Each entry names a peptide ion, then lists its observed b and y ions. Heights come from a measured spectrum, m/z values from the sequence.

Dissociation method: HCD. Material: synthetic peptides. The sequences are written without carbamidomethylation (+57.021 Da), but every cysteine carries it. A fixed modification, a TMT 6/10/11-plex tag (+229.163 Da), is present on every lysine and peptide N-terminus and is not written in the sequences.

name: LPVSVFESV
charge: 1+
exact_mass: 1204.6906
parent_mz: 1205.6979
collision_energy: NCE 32
MZ: [205.12, 343.25, 440.31, 481.23, 539.38, 626.41, 725.48, 863.45, 872.54, 1001.59, 1088.62]
rel: [2, 100, 12, 2, 30, 47, 34, 14, 18, 20, 7]
assignment: ["y2", "b1", "b2", "y4", "b3", "b4", "b5", "y8", "b6", "b7", "b8"]

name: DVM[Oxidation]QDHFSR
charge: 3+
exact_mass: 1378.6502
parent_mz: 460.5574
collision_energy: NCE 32
MZ: [175.12, 262.15, 273.64, 331.16, 345.20, 395.19, 409.22, 444.27, 468.70, 486.23, 518.24, 546.28, 591.30, 661.31, 719.36, 789.36, 834.39, 971.45]
rel: [32, 30, 54, 10, 39, 3, 100, 89, 4, 11, 4, 89, 30, 44, 15, 20, 21, 3]
assignment: ["y1", "y2", "y4²⁺", "y5²⁺", "b1", "y6²⁺", "y3", "b2", "y7²⁺", "b6²⁺", "y8²⁺", "y4", "b3", "y5", "b4", "y6", "b5", "b6"]

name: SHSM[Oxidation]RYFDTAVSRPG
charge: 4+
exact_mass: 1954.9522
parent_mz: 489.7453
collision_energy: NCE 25
MZ: [173.09, 227.63, 258.15, 271.15, 293.67, 329.19, 344.19, 385.53, 416.23, 423.87, 454.26, 457.55, 481.23, 515.29, 577.78, 586.33, 595.30, 635.30, 685.82, 687.38, 708.34, 721.34, 751.86]
rel: [7, 6, 13, 2, 3, 5, 2, 3, 100, 46, 5, 38, 20, 93, 2, 26, 4, 34, 60, 13, 4, 70, 5]
assignment: ["y2", "b2²⁺", "y5²⁺", "b3²⁺", "y6²⁺", "y3", "y7²⁺", "b7³⁺", "y4", "b8³⁺", "b2", "b9³⁺", "b10³⁺", "y5", "b7²⁺", "y6", "b13³⁺", "b8²⁺", "b9²⁺", "y7", "y12²⁺", "b10²⁺", "y13²⁺"]

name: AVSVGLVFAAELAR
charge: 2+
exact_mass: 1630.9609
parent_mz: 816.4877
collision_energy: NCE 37
MZ: [175.12, 301.21, 359.24, 400.28, 487.31, 559.32, 586.38, 630.36, 643.40, 756.48, 777.43, 855.55, 876.49, 989.58, 1002.62, 1046.60, 1073.66, 1144.69, 1145.67, 1232.70, 1273.74, 1331.77]
rel: [60, 100, 27, 62, 42, 8, 25, 6, 25, 33, 22, 39, 12, 8, 13, 47, 8, 7, 22, 41, 8, 26]
assignment: ["y1", "b1", "y3", "b2", "b3", "y5", "b4", "y6", "b5", "b6", "y7", "b7", "y8", "y9", "b8", "y10", "b9", "b10", "y11", "y12", "b11", "y13"]

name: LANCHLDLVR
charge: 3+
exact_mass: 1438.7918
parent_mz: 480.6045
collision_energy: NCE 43
MZ: [175.12, 274.19, 343.25, 376.72, 387.27, 413.22, 414.29, 502.30, 527.27, 528.33, 615.38, 688.36, 752.44, 825.42, 912.47]
rel: [76, 12, 67, 8, 80, 8, 76, 57, 16, 100, 55, 39, 14, 2, 2]
assignment: ["y1", "y2", "b1", "y6²⁺", "y3", "b5²⁺", "b2", "y4", "b7²⁺", "b3", "y5", "b4", "y6", "b5", "y7"]